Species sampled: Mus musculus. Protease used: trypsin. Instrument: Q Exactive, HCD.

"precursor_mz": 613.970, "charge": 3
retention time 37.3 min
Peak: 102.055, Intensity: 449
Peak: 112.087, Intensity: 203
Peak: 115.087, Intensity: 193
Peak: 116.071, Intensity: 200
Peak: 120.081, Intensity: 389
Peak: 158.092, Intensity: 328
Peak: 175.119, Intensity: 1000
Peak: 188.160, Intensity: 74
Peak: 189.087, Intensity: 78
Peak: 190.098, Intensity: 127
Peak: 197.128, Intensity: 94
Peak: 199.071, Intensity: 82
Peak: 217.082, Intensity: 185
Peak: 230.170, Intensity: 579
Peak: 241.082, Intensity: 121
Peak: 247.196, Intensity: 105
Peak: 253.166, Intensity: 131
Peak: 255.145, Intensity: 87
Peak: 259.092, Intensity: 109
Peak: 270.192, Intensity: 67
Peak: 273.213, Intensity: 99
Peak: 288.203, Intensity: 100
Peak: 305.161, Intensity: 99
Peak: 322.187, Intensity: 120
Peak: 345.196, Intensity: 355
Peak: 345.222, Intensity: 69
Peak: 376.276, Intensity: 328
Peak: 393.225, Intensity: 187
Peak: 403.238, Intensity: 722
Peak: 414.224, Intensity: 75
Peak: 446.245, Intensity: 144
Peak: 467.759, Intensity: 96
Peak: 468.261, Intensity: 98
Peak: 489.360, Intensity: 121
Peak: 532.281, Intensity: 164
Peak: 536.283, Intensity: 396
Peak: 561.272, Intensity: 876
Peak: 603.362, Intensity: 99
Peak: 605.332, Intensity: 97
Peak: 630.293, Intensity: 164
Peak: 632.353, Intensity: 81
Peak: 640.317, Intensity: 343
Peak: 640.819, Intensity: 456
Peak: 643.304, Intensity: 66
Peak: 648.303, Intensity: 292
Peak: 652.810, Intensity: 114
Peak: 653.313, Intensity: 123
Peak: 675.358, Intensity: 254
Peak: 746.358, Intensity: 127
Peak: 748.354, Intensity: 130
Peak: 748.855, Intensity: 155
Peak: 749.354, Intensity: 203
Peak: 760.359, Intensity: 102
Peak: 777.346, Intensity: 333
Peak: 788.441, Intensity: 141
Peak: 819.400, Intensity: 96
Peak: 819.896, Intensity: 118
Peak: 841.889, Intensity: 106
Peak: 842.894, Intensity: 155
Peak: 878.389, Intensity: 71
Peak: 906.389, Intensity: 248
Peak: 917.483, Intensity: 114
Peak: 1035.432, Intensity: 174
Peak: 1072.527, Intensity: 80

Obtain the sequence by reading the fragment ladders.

Charge 3+ and m/z 613.970 put the neutral mass of the precursor at 1838.888 Da.

y fragments, read from the C-terminus, starting with one water and one proton (19.018):
y1 175.119: +156.101 = R
y2 322.187: +147.068 = F
y3 393.225: +71.038 = A
y4 536.283: +143.058 = E(+14.02)
What remains between the final y ion and the whole peptide (MH+)? 1303.61 = a gap (residues unknown)

b ladder (N-terminus first), start = proton (1.007):
b1 345.196: +344.189 = D with the terminal +229.16
b2 446.245: +101.049 = T
b3 561.272: +115.027 = D
b4 648.303: +87.031 = S
b5 777.346: +129.043 = E
b6 906.389: +129.043 = E
b7 1035.432: +129.043 = E

Across the two ladders, b 1035.432 to the complement of y 536.283: 269.19 = a gap, perhaps L/I + R

So far the sequence reads [TMT6plex]-DTDSEEE<269.19>E[Methyl]AFR, with masses in place of the unread parts.

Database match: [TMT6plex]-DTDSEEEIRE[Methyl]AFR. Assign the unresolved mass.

IR weighs 269.185, for the gap of 269.19.
The peptide's calculated mass is 1838.885 Da.

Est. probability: 90%
Peak assignments: {"102.055": "imm(E)", "112.087": "imm(R-NH3)", "120.081": "imm(F)", "158.092": "y1-NH3", "175.119": "y1", "189.087": "internal TD-CO", "199.071": "internal TD-H2O", "217.082": "internal TD", "230.170": "tag ion", "241.082": "internal EE-H2O", "259.092": "internal EE", "270.192": "internal IR", "305.161": "y2-NH3", "322.187": "y2", "345.196": "b1", "393.225": "y3", "403.238": "y6^2+", "446.245": "b2", "467.759": "y7^2+", "468.261": "y7^2+ iso1", "532.281": "y8^2+", "536.283": "y4", "561.272": "b3", "630.293": "b4-H2O", "640.317": "y10^2+", "640.819": "y10^2+ iso1", "648.303": "b4", "652.810": "b9^2+", "653.313": "b9^2+ iso1", "675.358": "y5-NH3", "748.354": "y12^2+", "748.855": "y12^2+ iso1", "749.354": "a5", "777.346": "b5", "788.441": "y6-NH3", "878.389": "a6", "906.389": "b6", "917.483": "y7-NH3", "1035.432": "b7"}